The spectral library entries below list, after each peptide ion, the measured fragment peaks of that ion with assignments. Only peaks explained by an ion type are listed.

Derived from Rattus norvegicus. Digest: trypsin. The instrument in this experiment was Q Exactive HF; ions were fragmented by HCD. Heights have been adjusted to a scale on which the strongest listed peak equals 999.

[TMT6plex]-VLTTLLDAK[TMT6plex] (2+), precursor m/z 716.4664
1103.69 <331> = y8
990.60 <261> = y7
985.61 <399> = b7
889.56 <176> = y6
870.59 <184> = b6
788.51 <155> = y5
757.50 <204> = b5
739.49 <67> = b5-H2O
707.45 <96> = p-H2O^2
675.43 <271> = y4
644.42 <182> = b4
626.41 <66> = b4-H2O
562.34 <203> = y3
543.37 <167> = b3
447.31 <999> = y2
442.32 <359> = b2
376.28 <402> = y1
329.24 <604> = b1
301.24 <287> = a1
230.17 <804> = cleaved tag
Assignment confidence: confident